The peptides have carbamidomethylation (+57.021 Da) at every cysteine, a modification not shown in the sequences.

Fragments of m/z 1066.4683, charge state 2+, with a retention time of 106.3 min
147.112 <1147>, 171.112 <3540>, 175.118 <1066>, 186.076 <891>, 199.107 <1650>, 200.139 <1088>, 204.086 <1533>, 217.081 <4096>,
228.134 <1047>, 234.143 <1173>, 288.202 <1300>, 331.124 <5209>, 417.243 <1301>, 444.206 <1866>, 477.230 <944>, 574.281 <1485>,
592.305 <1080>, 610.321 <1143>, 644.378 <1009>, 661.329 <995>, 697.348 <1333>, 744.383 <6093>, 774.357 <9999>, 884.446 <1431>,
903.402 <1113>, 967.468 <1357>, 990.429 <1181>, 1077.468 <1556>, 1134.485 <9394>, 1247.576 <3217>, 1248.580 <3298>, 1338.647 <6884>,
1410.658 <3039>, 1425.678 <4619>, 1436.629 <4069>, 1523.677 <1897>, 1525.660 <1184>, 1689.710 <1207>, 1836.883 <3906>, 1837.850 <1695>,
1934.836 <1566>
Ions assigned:
  147.112 y1
  171.112 internal LG
  200.139 internal NI-CO
  217.081 b2
  228.134 internal NI
  234.143 y2
  331.124 b3
  444.206 b4
  477.230 y4
  774.357 y7
  903.402 y8
  990.429 y9
  1077.468 y10
  1134.485 y11
  1247.576 y12
  1248.580 y12 13C
  1525.660 y14
Call: SENIYDYLGSSEPAENESK 0.99
Modified residues: none | Formula: C90H134N22O38 | Mass error: -0.4 ppm | Share of listed intensity explained: 49% | Residues the ladder does not order: S1-E2, D6-Y7, P13-E15, N16-E17

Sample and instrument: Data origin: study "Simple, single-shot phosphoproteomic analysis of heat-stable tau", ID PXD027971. Species in the dataset: Macaca mulatta and Rattus norvegicus. Heat-stable (boiled, high salt, beta-mercaptoethanol) brain lysate; DTT or TCEP reduction, iodoacetamide alkylation, trypsin digestion, C18 desalting; total or TiO2-enriched phosphopeptides; nanoAcquity C18 140 min gradient, Q Exactive Plus, top-20 DDA HCD. Conditions of this sample: material: dorsolateral prefrontal cortex; time: 15.5 years of age; age group: young; extract: heat-stable fraction, total lysate (unenriched). Proteolysis was carried out with trypsin.